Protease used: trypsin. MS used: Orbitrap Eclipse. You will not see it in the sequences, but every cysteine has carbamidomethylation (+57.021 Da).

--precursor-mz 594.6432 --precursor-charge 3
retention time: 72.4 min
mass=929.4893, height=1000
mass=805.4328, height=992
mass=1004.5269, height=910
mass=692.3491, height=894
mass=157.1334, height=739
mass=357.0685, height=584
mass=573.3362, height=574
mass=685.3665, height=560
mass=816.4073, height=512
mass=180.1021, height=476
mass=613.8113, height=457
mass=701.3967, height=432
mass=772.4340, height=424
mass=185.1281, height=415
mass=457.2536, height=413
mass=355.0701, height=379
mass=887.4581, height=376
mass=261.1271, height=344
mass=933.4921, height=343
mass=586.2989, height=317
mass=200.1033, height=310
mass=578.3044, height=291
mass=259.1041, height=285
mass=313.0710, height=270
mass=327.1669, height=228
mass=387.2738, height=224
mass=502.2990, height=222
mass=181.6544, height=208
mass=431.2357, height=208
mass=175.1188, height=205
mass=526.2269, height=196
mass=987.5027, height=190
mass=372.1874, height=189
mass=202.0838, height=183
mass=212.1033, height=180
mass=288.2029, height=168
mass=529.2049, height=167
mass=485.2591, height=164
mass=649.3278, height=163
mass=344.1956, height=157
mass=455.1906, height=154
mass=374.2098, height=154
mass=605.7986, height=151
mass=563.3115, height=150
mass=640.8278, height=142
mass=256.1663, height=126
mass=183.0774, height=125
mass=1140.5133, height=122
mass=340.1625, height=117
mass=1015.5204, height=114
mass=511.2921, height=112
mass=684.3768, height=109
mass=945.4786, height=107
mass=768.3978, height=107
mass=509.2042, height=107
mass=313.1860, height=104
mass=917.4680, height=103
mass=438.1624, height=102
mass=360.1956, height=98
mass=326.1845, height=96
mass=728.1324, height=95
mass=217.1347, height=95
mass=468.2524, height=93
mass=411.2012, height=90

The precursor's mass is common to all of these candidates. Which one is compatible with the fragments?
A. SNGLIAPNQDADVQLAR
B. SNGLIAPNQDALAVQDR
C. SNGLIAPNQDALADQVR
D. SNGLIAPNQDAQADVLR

D, which is SNGLIAPNQDAQADVLR. b and y ions matched: 10 for A, 10 for B, 10 for C and 14 for D.

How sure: 99%
Peaks accounted for: {"175.1188": "y1+", "202.0838": "b2+", "259.1041": "b3+", "288.2029": "y2+", "340.1625": "int. PNQ", "344.1956": "a4+", "372.1874": "b4+", "387.2738": "y3+", "411.2012": "int. APNQ", "455.1906": "int. PNQD", "468.2524": "b5-NH3+", "502.2990": "y4+", "526.2269": "int. PNQDA", "573.3362": "y5+", "613.8113": "y11++", "649.3278": "y12++", "684.3768": "y6-NH3+", "701.3967": "y6+", "772.4340": "y7+", "887.4581": "y8+", "1015.5204": "y9+"}
Probable second peptide in the scan: AIAQLNFANAR (2+), giving b2+ 185.1281, b3+ 256.1663, y4+ 431.2357, y5+ 578.3044, y6+ 692.3491, y7+ 805.4328, y8+ 933.4921, y9+ 1004.5269